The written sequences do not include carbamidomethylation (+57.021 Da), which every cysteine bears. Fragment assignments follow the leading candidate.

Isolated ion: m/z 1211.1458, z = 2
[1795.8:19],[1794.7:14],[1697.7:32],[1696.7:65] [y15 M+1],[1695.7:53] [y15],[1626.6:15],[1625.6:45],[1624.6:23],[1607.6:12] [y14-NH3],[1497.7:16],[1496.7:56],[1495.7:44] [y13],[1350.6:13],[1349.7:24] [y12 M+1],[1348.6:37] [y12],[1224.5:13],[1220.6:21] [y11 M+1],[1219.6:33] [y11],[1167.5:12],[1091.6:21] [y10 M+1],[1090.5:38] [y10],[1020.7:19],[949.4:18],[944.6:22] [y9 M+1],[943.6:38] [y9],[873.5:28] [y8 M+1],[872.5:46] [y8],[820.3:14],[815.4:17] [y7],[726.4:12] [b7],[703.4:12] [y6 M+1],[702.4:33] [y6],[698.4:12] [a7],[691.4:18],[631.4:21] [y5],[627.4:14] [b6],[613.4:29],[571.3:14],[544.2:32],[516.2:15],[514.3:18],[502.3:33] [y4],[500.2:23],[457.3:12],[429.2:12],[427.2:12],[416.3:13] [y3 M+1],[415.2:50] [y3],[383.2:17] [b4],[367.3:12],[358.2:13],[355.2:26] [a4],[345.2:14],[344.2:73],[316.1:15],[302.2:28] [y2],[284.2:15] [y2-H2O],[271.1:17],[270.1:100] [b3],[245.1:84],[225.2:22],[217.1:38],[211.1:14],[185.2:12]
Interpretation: VGILPFVAEFEEFAGLAESIFK(+8.01), 0.99
Modified residues: a heavy SILAC label on K22; Theoretical neutral mass: 2420.2759 Da; Bond coverage: 16 of 21; From protein: Exocyst complex component 1 (EXOC1, Q9NV70); Residues: 669-690; Taxon: Homo sapiens; Observed mass: 2420.277 Da

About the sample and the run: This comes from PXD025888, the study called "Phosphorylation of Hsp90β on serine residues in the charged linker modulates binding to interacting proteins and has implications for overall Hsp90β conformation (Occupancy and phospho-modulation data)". Source organism: Homo sapiens. Spectra were acquired on Orbitrap Fusion. MS2 resolution: low (0.5 m/z tolerance).